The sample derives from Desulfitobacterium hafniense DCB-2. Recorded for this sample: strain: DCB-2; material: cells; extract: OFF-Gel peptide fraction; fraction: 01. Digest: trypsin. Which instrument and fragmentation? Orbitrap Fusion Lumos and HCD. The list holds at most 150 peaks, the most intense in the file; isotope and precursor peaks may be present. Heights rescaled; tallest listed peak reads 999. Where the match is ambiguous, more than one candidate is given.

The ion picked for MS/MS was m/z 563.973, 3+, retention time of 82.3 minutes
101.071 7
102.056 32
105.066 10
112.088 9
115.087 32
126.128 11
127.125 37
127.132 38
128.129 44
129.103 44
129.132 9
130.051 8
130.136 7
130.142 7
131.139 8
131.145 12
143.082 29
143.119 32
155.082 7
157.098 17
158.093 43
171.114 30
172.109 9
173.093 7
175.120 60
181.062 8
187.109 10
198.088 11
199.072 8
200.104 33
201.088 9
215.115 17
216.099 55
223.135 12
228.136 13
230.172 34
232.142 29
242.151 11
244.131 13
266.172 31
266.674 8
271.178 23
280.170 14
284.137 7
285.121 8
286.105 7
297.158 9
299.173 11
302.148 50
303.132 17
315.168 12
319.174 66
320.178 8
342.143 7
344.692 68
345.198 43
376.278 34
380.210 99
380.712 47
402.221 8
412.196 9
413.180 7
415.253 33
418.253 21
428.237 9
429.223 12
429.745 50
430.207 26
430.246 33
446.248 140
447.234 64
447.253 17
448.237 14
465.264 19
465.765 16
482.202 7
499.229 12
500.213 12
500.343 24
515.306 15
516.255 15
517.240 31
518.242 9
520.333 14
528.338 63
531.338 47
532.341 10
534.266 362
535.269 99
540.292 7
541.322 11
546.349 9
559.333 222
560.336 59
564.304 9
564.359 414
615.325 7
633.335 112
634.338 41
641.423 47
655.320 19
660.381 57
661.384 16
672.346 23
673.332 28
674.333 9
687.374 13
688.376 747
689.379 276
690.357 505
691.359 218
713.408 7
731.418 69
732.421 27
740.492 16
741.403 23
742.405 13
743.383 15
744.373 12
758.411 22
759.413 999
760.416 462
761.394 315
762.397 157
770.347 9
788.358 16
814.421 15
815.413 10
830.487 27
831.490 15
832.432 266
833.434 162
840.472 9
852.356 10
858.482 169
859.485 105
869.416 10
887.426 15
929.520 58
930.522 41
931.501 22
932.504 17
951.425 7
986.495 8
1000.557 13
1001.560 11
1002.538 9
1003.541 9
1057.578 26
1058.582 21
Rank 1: [TMT6plex]-DTIEAVAAGVSQSGR
Confidence in the match: 99%
Next best: none in contention
Formula: C67[13C]4H121N20[15N]O26; Share of listed intensity explained: 84%; Cleavages seen: 14 of 14; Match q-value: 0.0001; Taxon: Desulfitobacterium hafniense; Measured neutral mass: 1688.897 Da; Order not fixed by the main ion series: none
Identified fragments: 759.413 is b5; 688.376 is b4; 690.357 is y7; 760.416 is b5 13C; 534.266 is y5; 761.394 is y8; 689.379 is b4 13C; 832.432 is y9; 559.333 is b3; 691.359 is y7 13C; 858.482 is b6; 833.434 is y9 13C; 762.397 is y8 13C; 446.248 is b2; 633.335 is y6; 859.485 is b6 13C; 535.269 is y5 13C; 731.418 is a5; 319.174 is y3; 447.234 is y4; 175.120 is y1; 560.336 is b3 13C; 929.520 is b7; 660.381 is a4; 216.099 is internal-SQ; 302.148 is y3-NH3; 531.338 is a3; 128.129 is reporter; 129.103 is internal-GV-CO; 345.198 is b1; 158.093 is y1-NH3; 634.338 is y6 13C; 930.522 is b7 13C; 127.132 is reporter; 127.125 is reporter; 230.172 is tag ion; 200.104 is internal-AAG; 143.119 is internal-AV-CO; 102.056 is imm(E); 115.087 is internal-AA-CO; 517.240 is y5-NH3; 171.114 is internal-AV; 232.142 is y2; 143.082 is internal-AA; 673.332 is y7-NH3; 830.487 is a6; 732.421 is a5 13C; 430.207 is y4-NH3; 1057.578 is b9; 672.346 is y7-H2O; 741.403 is b5-H2O; 931.501 is y10; 1058.582 is b9 13C; 418.253 is a2; 447.253 is b2 13C; 932.504 is y10 13C; 215.115 is y2-NH3; 303.132 is internal-SQS; 157.098 is internal-GV; 661.384 is a4 13C; 831.490 is a6 13C; 814.421 is y9-H2O; 743.383 is y8-H2O; 516.255 is y5-H2O; 448.237 is y4 13C; 1000.557 is b8; 228.136 is internal-AGV; 244.131 is internal-GVS; 742.405 is b5-H2O 13C; 744.373 is y8-NH3; 131.145 is reporter; 315.168 is internal-VSQ; 429.223 is y4-H2O; 299.173 is internal-VAAG; 541.322 is b3-H2O; 126.128 is reporter; 242.151 is internal-AVA; 198.088 is internal-SQ-H2O; 1001.560 is b8 13C; 815.413 is y9-NH3; 187.109 is internal-VS; 532.341 is a3 13C; 129.132 is reporter; 1002.538 is y11; 840.472 is b6-H2O; 201.088 is internal-EA; 1003.541 is y11 13C; 112.088 is imm(R-NH3); 297.158 is internal-VSQ-H2O; 428.237 is b2-H2O; 674.333 is y7-NH3 13C; 518.242 is y5-NH3 13C; 285.121 is internal-SQS-H2O; 131.139 is reporter; 320.178 is y3 13C; 101.071 is imm(Q); 615.325 is y6-H2O; 173.093 is internal-EA-CO; 130.136 is reporter; 130.142 is reporter